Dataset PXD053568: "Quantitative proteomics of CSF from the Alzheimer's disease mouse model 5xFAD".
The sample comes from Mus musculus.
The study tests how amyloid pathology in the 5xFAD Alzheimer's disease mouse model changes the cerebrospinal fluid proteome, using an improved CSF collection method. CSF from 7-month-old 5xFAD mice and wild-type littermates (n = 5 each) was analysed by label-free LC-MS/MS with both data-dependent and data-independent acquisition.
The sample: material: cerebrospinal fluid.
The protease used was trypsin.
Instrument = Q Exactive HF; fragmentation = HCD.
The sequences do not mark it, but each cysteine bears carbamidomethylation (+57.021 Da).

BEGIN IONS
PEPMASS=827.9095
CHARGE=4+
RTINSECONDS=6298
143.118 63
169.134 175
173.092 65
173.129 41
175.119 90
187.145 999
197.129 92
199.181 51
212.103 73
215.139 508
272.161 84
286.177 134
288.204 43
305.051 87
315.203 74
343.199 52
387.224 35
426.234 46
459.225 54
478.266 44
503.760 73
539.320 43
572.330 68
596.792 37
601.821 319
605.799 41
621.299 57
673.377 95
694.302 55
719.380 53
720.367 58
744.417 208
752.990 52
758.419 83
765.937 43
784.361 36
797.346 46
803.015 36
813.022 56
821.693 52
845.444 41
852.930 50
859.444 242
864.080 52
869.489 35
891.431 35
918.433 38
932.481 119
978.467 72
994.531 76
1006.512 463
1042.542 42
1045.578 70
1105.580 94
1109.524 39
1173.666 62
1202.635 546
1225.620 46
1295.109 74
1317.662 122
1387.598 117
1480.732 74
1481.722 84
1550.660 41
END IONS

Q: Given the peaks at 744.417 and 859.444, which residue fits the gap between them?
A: A residue mass of 115.027, that of aspartate (D), matches the observed gap of 115.027.

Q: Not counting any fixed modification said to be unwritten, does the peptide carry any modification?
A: No, none to report.

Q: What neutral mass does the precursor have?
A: Neutral mass = 4 × (m/z − 1.00728) = 3307.609 Da.

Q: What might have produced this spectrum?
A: TLATGLYPESHGIVGNSMYDPVFDATFHLR
ID confidence: 0.99
Next best: none in contention

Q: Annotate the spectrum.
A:
175.119	y1
288.204	y2
572.330	y4
673.377	y5
744.417	y6
859.444	y7
1006.512	y8
503.760	y8^2+
1105.580	y9
1202.635	y10
601.821	y10^2+
1317.662	y11
1480.732	y12
1295.109	y23^2+
215.139	b2
286.177	b3
387.224	b4
197.129	b2-18
426.234	b5-18
539.320	b6-18
187.145	a2
173.092	internal-AT
272.161	internal-TGL
343.199	internal-LATG
459.225	internal-DPVF
621.299	internal-PESHGI
1481.722	y12 iso1

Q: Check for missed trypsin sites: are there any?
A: Zero missed sites.

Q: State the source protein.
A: Autotaxin (Enpp2, Q9R1E6), residues 215 to 244.

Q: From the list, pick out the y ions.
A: y1, y2, y4, y5, y6, y7, y8, y9, y10, y11, y12 and y23.

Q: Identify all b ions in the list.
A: b2, b3 and b4.